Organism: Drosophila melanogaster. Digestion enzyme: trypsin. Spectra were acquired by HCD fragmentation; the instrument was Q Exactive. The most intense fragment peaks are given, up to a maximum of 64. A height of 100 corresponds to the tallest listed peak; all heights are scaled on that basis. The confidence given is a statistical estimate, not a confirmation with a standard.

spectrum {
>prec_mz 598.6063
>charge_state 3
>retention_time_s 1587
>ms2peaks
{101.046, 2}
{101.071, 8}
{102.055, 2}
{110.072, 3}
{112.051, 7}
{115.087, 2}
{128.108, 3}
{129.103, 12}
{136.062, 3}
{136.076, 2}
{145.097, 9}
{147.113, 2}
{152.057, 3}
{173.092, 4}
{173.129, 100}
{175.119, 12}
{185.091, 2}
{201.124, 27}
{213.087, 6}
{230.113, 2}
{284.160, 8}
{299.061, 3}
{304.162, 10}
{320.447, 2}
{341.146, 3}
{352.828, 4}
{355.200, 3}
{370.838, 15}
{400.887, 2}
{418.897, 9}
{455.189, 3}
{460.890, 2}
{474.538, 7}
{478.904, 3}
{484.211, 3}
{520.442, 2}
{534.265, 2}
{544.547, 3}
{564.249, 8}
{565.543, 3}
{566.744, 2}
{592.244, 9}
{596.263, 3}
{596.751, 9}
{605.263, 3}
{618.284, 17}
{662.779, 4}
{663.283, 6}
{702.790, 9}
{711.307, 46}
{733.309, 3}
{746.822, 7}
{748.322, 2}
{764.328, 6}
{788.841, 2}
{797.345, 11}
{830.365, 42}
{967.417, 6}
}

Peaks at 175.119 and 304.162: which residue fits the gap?
Gap: 129.043 | Match: glutamate (E) | Residue mass: 129.043

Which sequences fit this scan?
TVTAPDQNHPDGQEER (99%)

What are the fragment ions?
101.071 is imm(Q), 102.055 is imm(E), 110.072 is imm(H), 145.097 is int(TA-CO), 173.092 is int(TA), 173.129 is a2, 175.119 is y1, 185.091 is int(PD-CO), 201.124 is b2, 213.087 is int(PD), 284.160 is b3-H2O, 304.162 is y2, 341.146 is int(PDQ), 355.200 is b4-H2O, 455.189 is int(PDQN), 484.211 is y8++, 592.244 is int(PDQNH), 596.263 is y10-H2O++, 596.751 is y10-NH3++, 605.263 is y10++, 618.284 is y5, 662.779 is y11++, 702.790 is y12-NH3++, 711.307 is y12++, 733.309 is y6, 746.822 is y13++, 788.841 is y14-NH3++, 797.345 is y14++, 830.365 is y7, 967.417 is y8